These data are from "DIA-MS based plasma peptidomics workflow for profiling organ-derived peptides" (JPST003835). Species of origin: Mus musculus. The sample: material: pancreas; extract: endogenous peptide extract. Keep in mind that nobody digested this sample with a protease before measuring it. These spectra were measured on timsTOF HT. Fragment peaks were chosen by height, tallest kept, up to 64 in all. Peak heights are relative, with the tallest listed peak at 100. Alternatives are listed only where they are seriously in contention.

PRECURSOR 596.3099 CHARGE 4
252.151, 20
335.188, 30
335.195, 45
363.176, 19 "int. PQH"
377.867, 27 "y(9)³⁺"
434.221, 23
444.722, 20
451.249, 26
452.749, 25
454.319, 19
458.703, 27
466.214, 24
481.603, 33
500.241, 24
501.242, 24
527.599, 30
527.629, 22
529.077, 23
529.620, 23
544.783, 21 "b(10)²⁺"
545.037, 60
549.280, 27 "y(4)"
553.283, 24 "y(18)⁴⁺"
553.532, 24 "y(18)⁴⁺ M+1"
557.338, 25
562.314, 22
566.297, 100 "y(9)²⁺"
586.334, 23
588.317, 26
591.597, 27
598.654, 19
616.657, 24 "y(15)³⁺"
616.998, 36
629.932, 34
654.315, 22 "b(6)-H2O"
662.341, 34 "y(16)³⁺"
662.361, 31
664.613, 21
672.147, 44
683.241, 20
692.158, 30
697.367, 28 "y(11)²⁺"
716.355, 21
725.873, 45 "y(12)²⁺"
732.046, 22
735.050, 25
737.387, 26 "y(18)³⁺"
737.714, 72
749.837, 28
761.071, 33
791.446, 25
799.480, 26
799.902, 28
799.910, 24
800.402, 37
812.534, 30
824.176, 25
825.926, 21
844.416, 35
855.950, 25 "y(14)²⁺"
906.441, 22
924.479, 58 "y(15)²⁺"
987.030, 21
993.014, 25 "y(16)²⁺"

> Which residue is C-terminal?
Arginine, symbol R.

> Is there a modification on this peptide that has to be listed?
Modifications to report: none.

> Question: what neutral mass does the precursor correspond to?
Evaluating 4 × (m/z − 1.00728) gives 2381.210 Da.

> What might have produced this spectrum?
TAPQHHLFGVYPSRLENYPR, probability 0.99